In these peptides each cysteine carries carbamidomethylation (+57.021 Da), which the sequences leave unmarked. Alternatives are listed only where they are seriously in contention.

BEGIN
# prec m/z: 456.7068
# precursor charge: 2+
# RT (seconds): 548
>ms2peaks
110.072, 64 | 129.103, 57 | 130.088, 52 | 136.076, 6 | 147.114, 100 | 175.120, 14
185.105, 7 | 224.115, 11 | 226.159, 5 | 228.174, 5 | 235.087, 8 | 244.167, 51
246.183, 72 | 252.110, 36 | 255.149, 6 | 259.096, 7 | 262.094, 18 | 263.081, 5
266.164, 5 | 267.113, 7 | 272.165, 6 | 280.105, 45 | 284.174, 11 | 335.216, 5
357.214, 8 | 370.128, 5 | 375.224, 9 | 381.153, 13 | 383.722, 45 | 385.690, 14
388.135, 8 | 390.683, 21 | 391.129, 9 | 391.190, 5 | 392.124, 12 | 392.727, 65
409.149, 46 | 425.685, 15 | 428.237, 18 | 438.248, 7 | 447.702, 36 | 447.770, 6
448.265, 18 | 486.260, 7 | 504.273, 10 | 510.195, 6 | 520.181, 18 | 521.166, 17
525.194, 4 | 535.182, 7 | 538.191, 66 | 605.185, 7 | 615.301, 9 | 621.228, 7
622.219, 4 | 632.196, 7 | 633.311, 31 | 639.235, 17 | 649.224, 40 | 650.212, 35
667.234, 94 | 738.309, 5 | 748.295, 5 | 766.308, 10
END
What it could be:
1. [+27.9949]-NHEEEVK 90%
Mods: formylation on the N-terminus
Molecular formula: C37H57N11O16
Precursor error: +0.6 ppm
Protein: Keratin, type I cytoskeletal 18 (KRT18, P05783)
Organism: Homo sapiens
Fragment annotation: 147.114 (y(1)), 667.234 (b(5)), 246.183 (y(2)), 538.191 (b(4)), 110.072 (imm H), 129.103 (y(1)-H2O), 130.088 (y(1)-NH3), 409.149 (b(3)), 280.105 (b(2)), 649.224 (b(5)-H2O), 447.702 (precursor-H2O^2), 252.110 (a(2)), 650.212 (b(5)-NH3), 633.311 (y(5)), 520.181 (b(4)-H2O), 262.094 (b(2)-H2O), 521.166 (b(4)-NH3), 385.690 (y(6)^2), 381.153 (a(3)), 392.124 (b(3)-NH3), 504.273 (y(4)), 766.308 (b(6)), 615.301 (y(5)-H2O), 375.224 (y(3)), 357.214 (y(3)-H2O), 388.135 (int. EEE), 267.113 (int. HE), 259.096 (int. EE), 486.260 (y(4)-H2O), 510.195 (a(4)), 748.295 (b(6)-H2O), 263.081 (b(2)-NH3), 738.309 (a(6)), 370.128 (int. EEE-H2O), 525.194 (int. HEEE)

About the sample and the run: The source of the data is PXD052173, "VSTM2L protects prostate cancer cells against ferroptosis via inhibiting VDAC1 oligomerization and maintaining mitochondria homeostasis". Sample: Homo sapiens. Recorded for this sample: strain: LNCaP; material: cells; health: prostate cancer; genotype: overexpression of Flag-VDAC1; treatment: anti-Flag pull-down of VDAC1; extract: anti-Flag immunoprecipitate, gel bands. For digestion, trypsin was used. Precursors were fragmented using HCD; instrument: Q Exactive HF.